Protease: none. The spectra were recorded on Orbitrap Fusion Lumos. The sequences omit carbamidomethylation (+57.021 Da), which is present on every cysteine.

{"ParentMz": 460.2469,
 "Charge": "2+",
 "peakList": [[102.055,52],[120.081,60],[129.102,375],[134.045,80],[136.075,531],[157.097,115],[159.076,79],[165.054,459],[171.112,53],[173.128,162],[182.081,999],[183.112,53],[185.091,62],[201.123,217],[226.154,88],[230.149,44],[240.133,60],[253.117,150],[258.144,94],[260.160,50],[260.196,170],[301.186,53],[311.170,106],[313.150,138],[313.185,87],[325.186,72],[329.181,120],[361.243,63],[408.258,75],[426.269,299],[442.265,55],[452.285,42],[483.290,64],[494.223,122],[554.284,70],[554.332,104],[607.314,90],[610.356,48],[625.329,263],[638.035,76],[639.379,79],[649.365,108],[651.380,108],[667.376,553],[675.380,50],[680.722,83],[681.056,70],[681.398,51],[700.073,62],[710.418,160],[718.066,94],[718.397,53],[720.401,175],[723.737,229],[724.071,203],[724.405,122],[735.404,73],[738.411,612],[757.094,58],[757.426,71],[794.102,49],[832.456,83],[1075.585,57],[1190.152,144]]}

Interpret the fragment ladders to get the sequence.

The neutral mass of the precursor (m/z 460.2469, 2+) is 918.479 Da.

y series, C-terminal residue first, counted from water plus a proton (19.018):
y1 182.081: +163.063 = Y
y2 253.117: +71.036 = A
y? 494.223: +241.106 = residues not identified by this step
y? 607.314: +113.091 = L/I
y? 735.404: +128.090 = K
y? 832.456: +97.052 = P
End of the y ladder to MH+: 87.03 = S

b ladder, starting at 1.007 for a proton, read from the N-terminus:
b2 185.091: +184.084 = a gap that fits P + S (order open)
b3 313.185: +128.094 = K
b4 426.269: +113.084 = L/I
b6 610.356: +184.087 = a gap that fits P + S (order open)
b7 667.376: +57.020 = G
b8 738.411: +71.035 = A
From the last b ion up to MH+ less water: 163.06 = Y

Sequence with mass gaps: SPKL{184.087}GAY. Each L may be isoleucine.

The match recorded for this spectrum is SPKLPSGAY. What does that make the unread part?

184.087: PS, 184.085 by calculation
The whole peptide comes to 918.481 Da, against 918.479 measured.

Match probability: 99%
Assignments:
ion	m/z
imm(Y)	136.075
a2	157.097
y1	182.081
b2	185.091
internal PK	226.154
y2	253.117
internal PSGA	313.150
b3	313.185
b7-H2O++	325.186
b4-H2O	408.258
b4	426.269
y5	494.223
y6	607.314
b6	610.356
a7	639.379
b7-H2O	649.365
b7	667.376
a8	710.418
b8-H2O	720.401
y7	735.404
b8	738.411
y8	832.456